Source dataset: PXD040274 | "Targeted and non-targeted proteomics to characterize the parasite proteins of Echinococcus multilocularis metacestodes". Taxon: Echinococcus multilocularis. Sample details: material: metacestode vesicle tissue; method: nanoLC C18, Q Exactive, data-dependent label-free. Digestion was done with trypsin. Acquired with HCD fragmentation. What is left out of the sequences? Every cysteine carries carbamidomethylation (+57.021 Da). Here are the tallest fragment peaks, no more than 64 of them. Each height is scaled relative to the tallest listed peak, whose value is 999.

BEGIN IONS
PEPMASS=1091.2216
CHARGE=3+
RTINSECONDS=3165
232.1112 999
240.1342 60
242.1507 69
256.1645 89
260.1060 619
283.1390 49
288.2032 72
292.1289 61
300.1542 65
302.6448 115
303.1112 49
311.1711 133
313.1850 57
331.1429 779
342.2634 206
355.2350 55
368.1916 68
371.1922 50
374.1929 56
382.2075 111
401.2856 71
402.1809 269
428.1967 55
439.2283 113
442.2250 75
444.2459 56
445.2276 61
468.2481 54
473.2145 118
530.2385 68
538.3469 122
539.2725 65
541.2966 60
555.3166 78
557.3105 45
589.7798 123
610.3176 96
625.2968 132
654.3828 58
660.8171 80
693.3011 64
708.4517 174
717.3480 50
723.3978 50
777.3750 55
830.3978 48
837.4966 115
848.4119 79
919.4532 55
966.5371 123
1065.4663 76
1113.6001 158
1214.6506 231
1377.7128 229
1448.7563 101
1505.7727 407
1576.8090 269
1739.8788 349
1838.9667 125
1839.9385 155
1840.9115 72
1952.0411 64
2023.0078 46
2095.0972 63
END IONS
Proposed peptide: CVAAAGYSVGEIAALVYAGAYTFEEGLHLIR (confidence 0.99)
Calculated mass: 3270.6383 Da; Error: +1.4 ppm; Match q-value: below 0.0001; Protein match: Malonyl coenzyme A acyl carrier protein transacylase (EmuJ_000839400, A0A068Y7M9); Species: Echinococcus multilocularis; Neutral mass: 3270.643 Da
Assignments: {"232.11": "a2", "331.14": "b3", "260.11": "b2", "1505.77": "y13", "1739.88": "y15", "1576.81": "y14", "402.18": "b4", "1214.65": "y10", "1377.71": "y11", "708.45": "y6", "1113.60": "y9", "966.54": "y8", "538.35": "y4", "473.21": "b5", "837.50": "y7", "1448.76": "y12", "256.16": "int. IAA", "1065.47": "b11", "288.20": "y2", "401.29": "y3", "242.15": "int. VAA", "530.24": "b6", "300.15": "int. GEI", "1952.04": "y17", "693.30": "b7", "292.13": "int. AGY", "313.19": "int. VAAA", "355.24": "int. AALV", "371.19": "int. GEIA", "557.31": "y9^2+"}